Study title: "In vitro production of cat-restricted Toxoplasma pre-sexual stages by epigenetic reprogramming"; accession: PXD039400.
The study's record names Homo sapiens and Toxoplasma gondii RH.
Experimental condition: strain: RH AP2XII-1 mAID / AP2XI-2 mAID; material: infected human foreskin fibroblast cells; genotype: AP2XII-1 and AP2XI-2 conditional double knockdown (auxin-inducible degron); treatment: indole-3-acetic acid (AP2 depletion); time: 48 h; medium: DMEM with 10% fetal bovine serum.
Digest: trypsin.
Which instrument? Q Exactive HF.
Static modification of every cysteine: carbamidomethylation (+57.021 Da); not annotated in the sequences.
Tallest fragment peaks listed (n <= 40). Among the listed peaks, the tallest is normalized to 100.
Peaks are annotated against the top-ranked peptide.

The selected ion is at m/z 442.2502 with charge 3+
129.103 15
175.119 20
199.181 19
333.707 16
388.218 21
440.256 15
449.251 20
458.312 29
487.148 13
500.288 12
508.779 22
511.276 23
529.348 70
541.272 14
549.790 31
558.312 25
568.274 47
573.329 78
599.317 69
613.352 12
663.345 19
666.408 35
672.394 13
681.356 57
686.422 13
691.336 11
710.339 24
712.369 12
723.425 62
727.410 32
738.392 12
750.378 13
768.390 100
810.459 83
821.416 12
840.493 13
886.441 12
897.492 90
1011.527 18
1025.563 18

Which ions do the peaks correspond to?
y(1) +R (175.12); y(4) +LLG (458.31); y(5) +A (529.35); y(6) +H (666.41); y(6)++ (333.71); y(7) +G (723.43); y(8) +S (810.46); y(9) +S (897.49); y(9)++ (449.25); y(10) +N (1011.53); y(11)++ +S (549.79); y(11)-NH3++ (541.27); a(2) (199.18)

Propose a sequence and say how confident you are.
* LLSNSSGHALLGR [firm, 99%]

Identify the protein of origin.
Rhoptry neck protein RON1 (BN1205_076110, B6KB66, Toxoplasma gondii), residues 233 to 245.

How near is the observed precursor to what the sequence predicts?
Expected m/z 442.2492; deviation +2.2 ppm.

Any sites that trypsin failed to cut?
No site was missed.

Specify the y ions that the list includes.
y1, y4, y5, y6, y7, y8, y9, y10 and y11.